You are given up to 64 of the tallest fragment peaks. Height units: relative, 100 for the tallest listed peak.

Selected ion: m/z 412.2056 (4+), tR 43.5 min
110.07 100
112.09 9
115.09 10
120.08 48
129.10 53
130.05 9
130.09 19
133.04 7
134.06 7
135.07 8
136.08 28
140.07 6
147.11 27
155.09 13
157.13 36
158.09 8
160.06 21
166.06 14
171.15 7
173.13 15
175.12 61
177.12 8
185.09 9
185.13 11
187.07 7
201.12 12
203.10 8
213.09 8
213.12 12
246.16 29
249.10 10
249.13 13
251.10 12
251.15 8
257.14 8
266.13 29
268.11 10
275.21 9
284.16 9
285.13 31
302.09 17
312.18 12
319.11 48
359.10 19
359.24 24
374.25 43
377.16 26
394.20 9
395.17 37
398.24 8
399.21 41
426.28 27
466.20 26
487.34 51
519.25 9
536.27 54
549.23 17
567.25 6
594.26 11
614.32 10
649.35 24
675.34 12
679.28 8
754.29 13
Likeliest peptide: HQEATETSLLHSHR [99%]
Modified residues: none; Formula: C68H108N24O24; Calculated monoisotopic mass: 1644.7968 Da; Protein's organism: Homo sapiens; Precursor neutral mass: 1644.793 Da; Order not fixed by the main ion series: H1-Q2, E6-L9
Ion assignments: 110.07: immonium H; 175.12: y(1)+; 536.27: y(4)+; 399.21: y(3)+; 395.17: b(3)+; 266.13: b(2)+; 466.20: b(4)+; 377.16: b(3)-H2O+; 649.35: y(5)+; 549.23: b(5)-H2O+; 312.18: y(2)+; 249.10: b(2)-NH3+; 112.09: immonium R-NH3; 158.09: y(1)-NH3+; 567.25: b(5)+

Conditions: Organism: Homo sapiens. Sample details: strain: HEK293T; material: cells; method: Q Exactive, data-dependent MS/MS. The digest was prepared with trypsin. Fragmentation mode: HCD.